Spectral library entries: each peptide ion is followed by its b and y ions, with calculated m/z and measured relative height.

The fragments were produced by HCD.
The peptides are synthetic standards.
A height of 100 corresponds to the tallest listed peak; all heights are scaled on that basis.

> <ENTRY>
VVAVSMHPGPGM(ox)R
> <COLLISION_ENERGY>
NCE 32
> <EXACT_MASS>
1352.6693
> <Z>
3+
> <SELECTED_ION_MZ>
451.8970
| MZ | int | Annotation |
| :-: | :-: | :-: |
| 175.119 | 7 | y1 |
| 199.144 | 37 | b2 |
| 270.181 | 8 | b3 |
| 315.655 | 12 | y6++ |
| 384.185 | 15 | y7++ |
| 449.705 | 3 | y8++ |
| 476.229 | 5 | y4 |
| 493.221 | 20 | y9++ |
| 533.250 | 12 | y5 |
| 542.755 | 15 | y10++ |
| 578.273 | 62 | y11++ |
| 627.808 | 11 | y12++ |
| 630.303 | 100 | y6 |
| 767.362 | 12 | y7 |
| 898.402 | 2 | y8 |
| 985.434 | 7 | y9 |

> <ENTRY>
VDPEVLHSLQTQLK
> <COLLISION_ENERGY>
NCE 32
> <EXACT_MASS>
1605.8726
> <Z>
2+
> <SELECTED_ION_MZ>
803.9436
| MZ | int | Annotation |
| :-: | :-: | :-: |
| 147.113 | 8 | y1 |
| 215.103 | 5 | b2 |
| 260.197 | 11 | y2 |
| 312.155 | 2 | b3 |
| 388.255 | 3 | y3 |
| 441.198 | 15 | b4 |
| 477.772 | 9 | y8++ |
| 489.303 | 8 | y4 |
| 534.314 | 4 | y9++ |
| 540.266 | 13 | b5 |
| 583.848 | 8 | y10++ |
| 617.362 | 6 | y5 |
| 648.370 | 3 | y11++ |
| 653.350 | 8 | b6 |
| 674.349 | 1 | b12++ |
| 696.896 | 100 | y12++ |
| 730.446 | 8 | y6 |
| 754.409 | 6 | y13++ |
| 790.409 | 5 | b7 |
| 817.478 | 32 | y7 |
| 877.441 | 3 | b8 |
| 954.537 | 45 | y8 |
| 990.525 | 2 | b9 |
| 1067.621 | 29 | y9 |
| 1118.584 | 4 | b10 |
| 1166.689 | 9 | y10 |
| 1219.632 | 1 | b11 |
| 1295.732 | 2 | y11 |
| 1347.690 | 2 | b12 |
| 1460.774 | 1 | b13 |

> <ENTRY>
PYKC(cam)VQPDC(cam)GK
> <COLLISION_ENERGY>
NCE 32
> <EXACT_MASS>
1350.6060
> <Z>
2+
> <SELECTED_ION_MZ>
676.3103
| MZ | int | Annotation |
| :-: | :-: | :-: |
| 147.113 | 5 | y1 |
| 204.134 | 10 | y2 |
| 261.123 | 22 | b2 |
| 364.165 | 39 | y3 |
| 389.218 | 14 | b3 |
| 479.192 | 7 | y4 |
| 482.205 | 1 | y8++ |
| 546.252 | 38 | y9++ |
| 549.249 | 12 | b4 |
| 574.747 | 1 | b9++ |
| 576.245 | 100 | y5 |
| 603.258 | 1 | b10++ |
| 627.784 | 15 | y10++ |
| 648.317 | 10 | b5 |
| 704.303 | 11 | y6 |
| 776.376 | 19 | b6 |
| 803.372 | 18 | y7 |
| 963.402 | 50 | y8 |
| 988.456 | 6 | b8 |
| 1091.497 | 28 | y9 |
| 1148.486 | 1 | b9 |
| 1205.508 | 1 | b10 |
| 1254.561 | 9 | y10 |

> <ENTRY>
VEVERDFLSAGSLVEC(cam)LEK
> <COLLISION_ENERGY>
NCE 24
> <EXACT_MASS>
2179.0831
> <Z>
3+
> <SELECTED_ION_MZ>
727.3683
| MZ | int | Annotation |
| :-: | :-: | :-: |
| 147.113 | 11 | y1 |
| 229.118 | 27 | b2 |
| 276.155 | 5 | y2 |
| 389.239 | 4 | y3 |
| 438.217 | 6 | b7++ |
| 445.736 | 9 | y7++ |
| 494.759 | 10 | b8++ |
| 517.763 | 5 | y9++ |
| 538.275 | 17 | b9++ |
| 549.270 | 12 | y4 |
| 553.282 | 8 | y10++ |
| 573.793 | 8 | b10++ |
| 596.798 | 7 | y11++ |
| 602.304 | 13 | b11++ |
| 645.820 | 20 | b12++ |
| 678.313 | 47 | y5 |
| 702.362 | 9 | b13++ |
| 777.381 | 100 | y6 |
| 875.426 | 27 | b7 |
| 890.465 | 35 | y7 |
| 896.433 | 5 | b16++ |
| 926.959 | 6 | y16++ |
| 976.493 | 26 | y17++ |
| 977.497 | 48 | y8 |
| 988.510 | 27 | b8 |
| 1034.519 | 62 | y9 |
| 1075.542 | 15 | b9 |
| 1105.556 | 14 | y10 |
| 1146.579 | 13 | b10 |
| 1192.588 | 21 | y11 |
| 1203.600 | 9 | b11 |

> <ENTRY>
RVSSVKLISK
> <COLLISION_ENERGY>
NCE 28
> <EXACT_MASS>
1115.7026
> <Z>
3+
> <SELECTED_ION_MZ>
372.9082
| MZ | int | Annotation |
| :-: | :-: | :-: |
| 147.113 | 35 | y1 |
| 230.660 | 6 | y4++ |
| 234.145 | 85 | y2 |
| 256.177 | 5 | b2 |
| 294.708 | 19 | y5++ |
| 343.209 | 10 | b3 |
| 344.242 | 3 | y6++ |
| 347.229 | 47 | y3 |
| 385.748 | 61 | b7++ |
| 387.758 | 1 | y7++ |
| 430.241 | 100 | b4 |
| 442.290 | 24 | b8++ |
| 460.313 | 74 | y4 |
| 480.808 | 1 | y9++ |
| 485.806 | 9 | b9++ |
| 529.309 | 91 | b5 |
| 588.408 | 32 | y5 |
| 657.404 | 33 | b6 |
| 687.476 | 2 | y6 |
| 770.488 | 9 | b7 |
| 774.508 | 1 | y7 |
| 861.540 | 1 | y8 |

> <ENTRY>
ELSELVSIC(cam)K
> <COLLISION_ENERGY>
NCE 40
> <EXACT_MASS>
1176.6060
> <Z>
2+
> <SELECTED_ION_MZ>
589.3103
| MZ | int | Annotation |
| :-: | :-: | :-: |
| 147.113 | 17 | y1 |
| 243.134 | 14 | b2 |
| 307.143 | 100 | y2 |
| 330.166 | 23 | b3 |
| 420.228 | 20 | y3 |
| 507.260 | 54 | y4 |
| 606.328 | 35 | y5 |
| 719.412 | 18 | y6 |
| 848.455 | 5 | y7 |
| 935.487 | 12 | y8 |

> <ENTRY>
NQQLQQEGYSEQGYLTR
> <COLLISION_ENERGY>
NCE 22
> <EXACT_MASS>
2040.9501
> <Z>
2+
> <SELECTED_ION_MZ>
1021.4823
| MZ | int | Annotation |
| :-: | :-: | :-: |
| 175.119 | 16 | y1 |
| 243.109 | 35 | b2 |
| 276.167 | 26 | y2 |
| 371.167 | 55 | b3 |
| 389.251 | 38 | y3 |
| 484.251 | 60 | b4 |
| 552.314 | 7 | y4 |
| 609.336 | 39 | y5 |
| 612.310 | 32 | b5 |
| 715.831 | 1 | y12++ |
| 737.394 | 27 | y6 |
| 740.369 | 27 | b6 |
| 779.860 | 5 | y13++ |
| 836.402 | 4 | y14++ |
| 866.437 | 20 | y7 |
| 869.411 | 45 | b7 |
| 900.432 | 51 | y15++ |
| 926.433 | 10 | b8 |
| 953.469 | 74 | y8 |
| 964.461 | 13 | y16++ |
| 1089.496 | 24 | b9 |
| 1116.532 | 22 | y9 |
| 1173.553 | 100 | y10 |
| 1176.528 | 7 | b10 |
| 1302.596 | 61 | y11 |
| 1305.571 | 8 | b11 |
| 1430.655 | 68 | y12 |
| 1433.629 | 13 | b12 |
| 1490.651 | 4 | b13 |
| 1558.713 | 66 | y13 |
| 1653.714 | 11 | b14 |
| 1671.797 | 37 | y14 |
| 1766.798 | 8 | b15 |
| 1799.856 | 13 | y15 |
| 1867.846 | 5 | b16 |

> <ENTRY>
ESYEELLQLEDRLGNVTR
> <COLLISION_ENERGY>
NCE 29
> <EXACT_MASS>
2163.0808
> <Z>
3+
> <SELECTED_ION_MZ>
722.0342
| MZ | int | Annotation |
| :-: | :-: | :-: |
| 175.119 | 5 | y1 |
| 217.082 | 7 | b2 |
| 276.167 | 1 | y2 |
| 380.145 | 4 | b3 |
| 408.246 | 10 | y7++ |
| 465.759 | 8 | y8++ |
| 509.188 | 4 | b4 |
| 530.281 | 15 | y9++ |
| 546.299 | 5 | y5 |
| 586.823 | 30 | y10++ |
| 638.230 | 2 | b5 |
| 650.852 | 60 | y11++ |
| 659.383 | 2 | y6 |
| 707.394 | 100 | y12++ |
| 751.314 | 2 | b6 |
| 763.936 | 77 | y13++ |
| 815.485 | 4 | y7 |
| 828.457 | 88 | y14++ |
| 864.399 | 1 | b7 |
| 892.979 | 58 | y15++ |
| 930.512 | 4 | y8 |
| 974.510 | 30 | y16++ |
| 1018.026 | 8 | y17++ |

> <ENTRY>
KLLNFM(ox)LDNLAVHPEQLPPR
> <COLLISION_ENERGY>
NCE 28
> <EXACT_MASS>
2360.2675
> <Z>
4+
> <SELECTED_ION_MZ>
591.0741
| MZ | int | Annotation |
| :-: | :-: | :-: |
| 175.119 | 4 | y1 |
| 242.186 | 4 | b2 |
| 272.172 | 12 | y2 |
| 355.270 | 15 | b3 |
| 369.224 | 29 | y3 |
| 382.212 | 24 | b6++ |
| 418.735 | 16 | y7++ |
| 469.313 | 12 | b4 |
| 482.309 | 3 | y4 |
| 487.264 | 36 | y8++ |
| 536.799 | 13 | y9++ |
| 553.289 | 21 | b9++ |
| 572.317 | 100 | y10++ |
| 609.831 | 14 | b10++ |
| 616.382 | 72 | b5 |
| 628.859 | 28 | y11++ |
| 685.881 | 84 | y12++ |
| 743.394 | 56 | y13++ |
| 763.413 | 45 | b13++ |
| 763.417 | 45 | b6 |
| 799.936 | 48 | y14++ |
| 836.462 | 84 | y7 |
| 873.454 | 5 | y15++ |
| 876.501 | 13 | b7 |
| 940.490 | 4 | b16++ |
| 973.521 | 27 | y8 |
| 991.528 | 4 | b8 |
| 1072.590 | 4 | y9 |
| 1105.571 | 14 | b9 |

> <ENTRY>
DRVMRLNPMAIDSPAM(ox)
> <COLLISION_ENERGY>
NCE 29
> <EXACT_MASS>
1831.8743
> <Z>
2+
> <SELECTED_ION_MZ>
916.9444
| MZ | int | Annotation |
| :-: | :-: | :-: |
| 166.053 | 2 | y1 |
| 237.090 | 1 | y2 |
| 272.135 | 1 | b2 |
| 334.143 | 9 | y3 |
| 421.175 | 8 | y4 |
| 557.286 | 1 | b9++ |
| 592.805 | 2 | b10++ |
| 649.347 | 8 | b11++ |
| 658.345 | 2 | b5 |
| 706.860 | 100 | b12++ |
| 720.323 | 1 | y7 |
| 750.377 | 6 | b13++ |
| 798.903 | 1 | b14++ |
| 834.421 | 6 | b15++ |
| 859.431 | 17 | y15++ |
| 948.417 | 2 | y9 |
| 1412.714 | 2 | b12 |

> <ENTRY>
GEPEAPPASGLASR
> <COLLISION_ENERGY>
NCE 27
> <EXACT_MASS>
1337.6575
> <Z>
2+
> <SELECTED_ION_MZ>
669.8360
| MZ | int | Annotation |
| :-: | :-: | :-: |
| 187.071 | 3 | b2 |
| 284.124 | 2 | b3 |
| 379.711 | 1 | y8++ |
| 413.167 | 3 | b4 |
| 428.238 | 48 | y9++ |
| 463.756 | 8 | y10++ |
| 484.204 | 26 | b5 |
| 503.294 | 1 | y5 |
| 576.804 | 100 | y12++ |
| 581.257 | 2 | b6 |
| 590.326 | 2 | y6 |
| 758.416 | 12 | y8 |
| 855.468 | 85 | y9 |
| 926.505 | 19 | y10 |
| 1055.548 | 4 | y11 |
| 1152.601 | 4 | y12 |